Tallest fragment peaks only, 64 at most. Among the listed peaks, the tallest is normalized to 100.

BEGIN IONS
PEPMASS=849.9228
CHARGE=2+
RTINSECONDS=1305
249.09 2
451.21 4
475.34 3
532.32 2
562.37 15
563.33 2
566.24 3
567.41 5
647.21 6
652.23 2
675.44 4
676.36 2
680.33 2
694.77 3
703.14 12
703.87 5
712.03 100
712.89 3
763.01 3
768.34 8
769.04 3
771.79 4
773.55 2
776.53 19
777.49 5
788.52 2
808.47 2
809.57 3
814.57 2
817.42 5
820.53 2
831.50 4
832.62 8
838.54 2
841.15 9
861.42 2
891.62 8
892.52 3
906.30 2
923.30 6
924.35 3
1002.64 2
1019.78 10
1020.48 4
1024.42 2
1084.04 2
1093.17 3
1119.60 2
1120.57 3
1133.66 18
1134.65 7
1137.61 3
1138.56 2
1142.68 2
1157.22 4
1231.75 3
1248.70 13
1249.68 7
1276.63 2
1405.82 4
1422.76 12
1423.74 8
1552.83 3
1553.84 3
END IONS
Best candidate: YIC[+71.0371]DNQDTISSKLK [likely, 75%]
Peak assignments:
b3	451.21
y4	475.34
y5	562.37
y5 M+1	563.33
b4	566.24
y10 2+	567.41
a5	652.23
y6	675.44
y6 M+1	676.36
b5	680.33
y12-H2O 2+	703.14
y12 2+	712.03
y7	776.53
y7 M+1	777.49
b6	808.47
precursor-H2O 2+	841.15
y8	891.62
y8 M+1	892.52
b7-NH3	906.30
b7	923.30
b7 M+1	924.35
y9-NH3	1002.64
y9	1019.78
b8	1024.42
b9-H2O	1119.60
b9-NH3	1120.57
y10	1133.66
y10 M+1	1134.65
b9	1137.61
b9 M+1	1138.56
y11-NH3	1231.75
y11	1248.70
y11 M+1	1249.68
y12	1422.76
y12 M+1	1423.74
b13	1552.83
b13 M+1	1553.84

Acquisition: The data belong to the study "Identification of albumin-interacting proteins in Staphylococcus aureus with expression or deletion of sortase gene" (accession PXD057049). Material from Staphylococcus aureus was analysed. Recorded for this sample: genotype: srtA deletion; treatment: albumin bait; extract: albumin pull-down. Digest: trypsin. Acquired on LTQ Orbitrap Elite with CID. Fragment tolerance: 0.5 m/z.